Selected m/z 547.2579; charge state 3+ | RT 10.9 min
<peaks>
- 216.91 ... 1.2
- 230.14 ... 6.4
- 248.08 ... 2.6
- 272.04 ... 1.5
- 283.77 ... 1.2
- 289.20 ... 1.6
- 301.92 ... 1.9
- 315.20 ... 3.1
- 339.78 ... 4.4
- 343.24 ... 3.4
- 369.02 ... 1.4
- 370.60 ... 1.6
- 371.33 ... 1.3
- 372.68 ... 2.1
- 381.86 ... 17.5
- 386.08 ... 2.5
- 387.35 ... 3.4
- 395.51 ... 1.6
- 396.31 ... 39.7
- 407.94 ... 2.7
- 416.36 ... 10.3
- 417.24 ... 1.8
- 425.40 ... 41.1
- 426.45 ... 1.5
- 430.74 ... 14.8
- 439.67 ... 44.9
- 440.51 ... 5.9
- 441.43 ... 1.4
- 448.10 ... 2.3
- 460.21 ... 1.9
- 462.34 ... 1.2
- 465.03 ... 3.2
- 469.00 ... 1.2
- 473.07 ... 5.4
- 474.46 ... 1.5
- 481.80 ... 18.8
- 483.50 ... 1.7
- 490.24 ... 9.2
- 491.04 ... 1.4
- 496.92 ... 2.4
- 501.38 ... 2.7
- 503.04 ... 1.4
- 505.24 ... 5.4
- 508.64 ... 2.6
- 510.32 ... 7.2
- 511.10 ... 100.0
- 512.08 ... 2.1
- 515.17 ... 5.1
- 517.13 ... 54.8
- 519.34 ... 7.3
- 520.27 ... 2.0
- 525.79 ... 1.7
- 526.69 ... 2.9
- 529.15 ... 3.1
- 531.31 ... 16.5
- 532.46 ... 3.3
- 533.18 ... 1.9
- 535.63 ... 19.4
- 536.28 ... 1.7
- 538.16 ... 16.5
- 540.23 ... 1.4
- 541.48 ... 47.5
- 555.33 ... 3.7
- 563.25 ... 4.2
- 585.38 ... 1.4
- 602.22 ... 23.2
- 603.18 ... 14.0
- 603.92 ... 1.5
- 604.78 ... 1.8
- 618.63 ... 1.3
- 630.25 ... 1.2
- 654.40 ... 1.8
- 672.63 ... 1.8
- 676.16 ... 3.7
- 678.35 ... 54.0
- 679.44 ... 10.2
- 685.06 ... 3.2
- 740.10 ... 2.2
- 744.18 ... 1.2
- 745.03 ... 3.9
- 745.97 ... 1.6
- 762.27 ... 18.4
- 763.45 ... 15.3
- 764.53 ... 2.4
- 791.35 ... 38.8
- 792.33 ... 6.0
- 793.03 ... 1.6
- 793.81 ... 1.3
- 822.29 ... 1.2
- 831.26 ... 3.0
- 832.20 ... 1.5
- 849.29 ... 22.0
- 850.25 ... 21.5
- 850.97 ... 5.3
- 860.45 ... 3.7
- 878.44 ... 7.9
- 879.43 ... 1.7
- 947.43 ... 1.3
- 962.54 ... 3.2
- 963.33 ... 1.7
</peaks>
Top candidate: (+229.16)-DSVFLSC(+57.02)SED(-18.01)NR (weak); else (+229.16)-DSVFLSC(+57.02)SE(-18.01)DNR (very weak); else (+229.16)-DSVFLSC(+57.02)S(-18.01)EDNR (very weak)
The peaks do not settle the modification site.
Source protein: Methylosome protein WDR77 (WDR77, Q9BQA1); Measured neutral mass: 1638.752 Da
Matched peaks for the leading candidate: b4 = 678.35, prec-H2O^3 = 541.48, b6^2 = 439.67, y7^2 = 425.40, b5^2 = 396.31, b5 = 791.35, y5 = 602.22, y7 = 849.29, y8^2 = 481.80, y6 = 762.27, y6^2 = 381.86, b3 = 531.31, b6-H2O^2 = 430.74, y7-H2O^2 = 416.36, b4 iso1 = 679.44, b6 = 878.44, b5 iso1 = 792.33, y4 = 515.17, b8^2 = 563.25, b6-H2O = 860.45, y9^2 = 555.33, b3 iso1 = 532.46, y7-H2O = 831.26, y3 = 386.08, b6 iso1 = 879.43, y7-H2O iso1 = 832.20

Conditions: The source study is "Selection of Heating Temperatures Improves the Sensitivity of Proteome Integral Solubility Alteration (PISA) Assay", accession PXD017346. Sample from Homo sapiens. Experimental condition: material: cell line lysate. Protease for the digest: trypsin. The instrument in this experiment was Orbitrap Fusion; ions were fragmented by CID. Fragment m/z values are accurate only to about 0.5.